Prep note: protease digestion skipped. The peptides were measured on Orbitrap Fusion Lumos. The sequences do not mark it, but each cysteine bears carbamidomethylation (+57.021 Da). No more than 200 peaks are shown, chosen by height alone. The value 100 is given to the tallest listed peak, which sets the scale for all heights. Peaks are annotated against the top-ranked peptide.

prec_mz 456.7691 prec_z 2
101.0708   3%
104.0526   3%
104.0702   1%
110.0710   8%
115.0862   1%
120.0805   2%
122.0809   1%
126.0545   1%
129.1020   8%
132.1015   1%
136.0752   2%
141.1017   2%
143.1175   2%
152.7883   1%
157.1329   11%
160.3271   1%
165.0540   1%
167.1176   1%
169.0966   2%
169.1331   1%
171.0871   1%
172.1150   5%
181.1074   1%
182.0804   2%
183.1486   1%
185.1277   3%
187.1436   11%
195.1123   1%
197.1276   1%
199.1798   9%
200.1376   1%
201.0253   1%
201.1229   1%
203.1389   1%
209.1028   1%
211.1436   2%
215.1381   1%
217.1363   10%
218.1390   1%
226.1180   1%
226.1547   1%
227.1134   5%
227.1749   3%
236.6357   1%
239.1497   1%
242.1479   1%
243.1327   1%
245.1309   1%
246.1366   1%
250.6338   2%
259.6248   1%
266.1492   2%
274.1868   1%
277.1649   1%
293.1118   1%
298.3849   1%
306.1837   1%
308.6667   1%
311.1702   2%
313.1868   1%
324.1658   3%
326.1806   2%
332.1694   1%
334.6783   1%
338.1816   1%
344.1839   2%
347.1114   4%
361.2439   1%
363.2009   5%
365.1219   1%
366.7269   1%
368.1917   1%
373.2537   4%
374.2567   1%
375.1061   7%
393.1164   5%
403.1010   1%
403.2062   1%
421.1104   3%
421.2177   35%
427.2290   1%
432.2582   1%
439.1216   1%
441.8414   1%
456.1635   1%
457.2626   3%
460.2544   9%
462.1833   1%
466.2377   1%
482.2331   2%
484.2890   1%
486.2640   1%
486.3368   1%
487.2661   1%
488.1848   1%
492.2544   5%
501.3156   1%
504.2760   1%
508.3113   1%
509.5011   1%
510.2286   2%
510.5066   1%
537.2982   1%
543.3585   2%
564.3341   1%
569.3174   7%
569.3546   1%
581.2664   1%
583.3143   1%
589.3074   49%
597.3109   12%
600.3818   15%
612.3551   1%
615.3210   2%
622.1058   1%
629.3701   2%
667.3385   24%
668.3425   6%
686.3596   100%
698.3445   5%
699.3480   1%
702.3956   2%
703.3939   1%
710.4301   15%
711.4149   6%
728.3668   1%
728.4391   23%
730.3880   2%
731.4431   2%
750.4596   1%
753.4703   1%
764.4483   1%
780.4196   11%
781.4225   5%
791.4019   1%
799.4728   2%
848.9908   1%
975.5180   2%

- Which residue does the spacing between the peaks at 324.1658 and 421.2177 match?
  Here the gap is 97.0519, a match for proline (P) with its residue mass of 97.0528.

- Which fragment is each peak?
  227.1134 y2 +HA, 324.1658 y3 +P, 421.2177 y4 +P, 492.2544 y5 +A, 589.3074 y6 +P, 686.3596 y7 +P, 227.1749 b2 +LL, 209.1028 y2-H2O, 403.2062 y4-H2O, 199.1798 a2, 141.1017 PA-CO internal, 167.1176 PP-CO internal, 169.0966 PA internal, 183.1486 LP-CO internal, 195.1123 PP internal, 211.1436 LP internal, 266.1492 PPA internal, 332.1694 PPH internal, 363.2009 PPAP internal, 460.2544 PPAPP internal, 597.3109 PPAPPH internal, 110.0710 imm(H)

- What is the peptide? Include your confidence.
  LLPPAPPHA (almost certain)

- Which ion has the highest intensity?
  At m/z 686.3596: y7, corresponding to the last 7 residues (PPAPPHA), charge 1+.

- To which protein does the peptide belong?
  Transcription factor RelB (RELB, Q01201, Homo sapiens), residues 504 to 512.

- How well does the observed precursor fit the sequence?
  Calculated m/z: 456.7687; error: +0.8 ppm.